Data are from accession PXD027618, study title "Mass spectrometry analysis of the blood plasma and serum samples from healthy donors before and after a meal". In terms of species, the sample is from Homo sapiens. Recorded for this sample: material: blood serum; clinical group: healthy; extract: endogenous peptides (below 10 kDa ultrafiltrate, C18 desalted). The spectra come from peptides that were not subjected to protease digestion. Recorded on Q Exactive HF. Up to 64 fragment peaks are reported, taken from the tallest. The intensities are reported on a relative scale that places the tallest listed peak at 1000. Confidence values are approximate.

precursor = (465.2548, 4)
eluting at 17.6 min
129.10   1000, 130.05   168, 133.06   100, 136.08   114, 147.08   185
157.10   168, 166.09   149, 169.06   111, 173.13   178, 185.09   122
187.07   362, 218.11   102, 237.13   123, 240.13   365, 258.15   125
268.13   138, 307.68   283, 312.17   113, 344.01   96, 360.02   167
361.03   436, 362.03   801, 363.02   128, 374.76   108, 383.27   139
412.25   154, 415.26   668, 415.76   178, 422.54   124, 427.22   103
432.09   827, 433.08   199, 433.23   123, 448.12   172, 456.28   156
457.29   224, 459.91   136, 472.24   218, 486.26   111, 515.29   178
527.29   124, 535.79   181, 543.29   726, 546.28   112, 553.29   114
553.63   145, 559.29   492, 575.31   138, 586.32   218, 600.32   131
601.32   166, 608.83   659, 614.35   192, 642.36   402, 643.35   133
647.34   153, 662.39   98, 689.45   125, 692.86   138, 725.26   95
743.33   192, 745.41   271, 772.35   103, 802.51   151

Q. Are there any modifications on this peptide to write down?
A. No, none to report.

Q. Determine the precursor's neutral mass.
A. The value is 1856.990 Da, the product of (m/z − 1.00728) and 4.

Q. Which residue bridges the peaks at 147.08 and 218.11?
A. Taking the difference yields 71.03, in agreement with alanine (A), residue mass 71.04.

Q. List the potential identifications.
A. TVRDAVVGRPSMDKKAQ
Posterior probability: 99%
Other candidates: none

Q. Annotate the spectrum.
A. 130.05 (y1-NH3) | 147.08 (y1) | 173.13 (a2) | 218.11 (y2) | 472.24 (b4) | 515.29 (a5) | 543.29 (b5) | 553.29 (y15^3) | 553.63 (y15^3 M+1) | 559.29 (y10^2) | 586.32 (y16^3) | 600.32 (y11-NH3^2) | 608.83 (y11^2) | 642.36 (b6) | 692.86 (b13^2)